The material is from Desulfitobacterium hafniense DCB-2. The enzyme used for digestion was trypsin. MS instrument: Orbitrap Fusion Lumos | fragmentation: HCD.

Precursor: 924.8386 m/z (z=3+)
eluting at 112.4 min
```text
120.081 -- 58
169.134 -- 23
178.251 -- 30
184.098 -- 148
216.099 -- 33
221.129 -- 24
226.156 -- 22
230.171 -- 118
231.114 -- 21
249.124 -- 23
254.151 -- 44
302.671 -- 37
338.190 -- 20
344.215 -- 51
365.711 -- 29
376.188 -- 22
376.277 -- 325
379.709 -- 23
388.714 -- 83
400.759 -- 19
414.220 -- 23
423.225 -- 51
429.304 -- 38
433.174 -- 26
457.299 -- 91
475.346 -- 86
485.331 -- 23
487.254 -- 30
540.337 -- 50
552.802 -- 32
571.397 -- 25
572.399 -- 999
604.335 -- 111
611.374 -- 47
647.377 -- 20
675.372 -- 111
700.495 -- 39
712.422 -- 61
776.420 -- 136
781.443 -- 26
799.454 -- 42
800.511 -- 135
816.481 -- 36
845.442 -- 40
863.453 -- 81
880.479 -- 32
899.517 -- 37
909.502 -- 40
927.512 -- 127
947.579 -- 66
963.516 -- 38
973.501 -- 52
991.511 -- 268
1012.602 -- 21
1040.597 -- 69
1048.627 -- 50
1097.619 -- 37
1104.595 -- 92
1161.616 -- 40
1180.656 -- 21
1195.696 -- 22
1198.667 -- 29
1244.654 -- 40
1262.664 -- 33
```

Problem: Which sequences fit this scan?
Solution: [TMT6plex]-NLM[Oxidation]ATSQIGTLSDFTFK[Succinyl]PVK[TMT6plex]
Conf.: 90%
Not ruled out: none in contention

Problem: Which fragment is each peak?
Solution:
120.081 imm(F)
216.099 SQ internal
221.129 FT-CO internal
230.171 intact tag
231.114 FT-H2O internal
249.124 FT internal
344.215 b1
376.188 FK[Succinyl] internal
376.277 y1
400.759 y4^2+
429.304 a2
457.299 b2
475.346 y2
540.337 b3-CH4SO
572.399 y3
604.335 b3
611.374 b4-CH4SO
647.377 a4
675.372 b4
712.422 b5-CH4SO
776.420 b5
799.454 b6-CH4SO
800.511 y4
845.442 b6-H2O
863.453 b6
927.512 b7-CH4SO
947.579 y5
963.516 a7
973.501 b7-H2O
991.511 b7
1040.597 b8-CH4SO
1048.627 y6
1097.619 b9-CH4SO
1104.595 b8
1161.616 b9
1195.696 y7
1198.667 b10-CH4SO
1244.654 b10-H2O
1262.664 b10

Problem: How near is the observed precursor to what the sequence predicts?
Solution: The error is +4.3 ppm relative to the theoretical m/z of 924.8346.

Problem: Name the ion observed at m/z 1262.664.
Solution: m/z 1262.664, ion b10, the first 10 residues (NLMATSQIGT), charge 1+.

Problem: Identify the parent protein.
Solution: Putative cell wall binding repeat 2-containing protein (Dhaf_4483, B8FWI6), residues 494 to 513.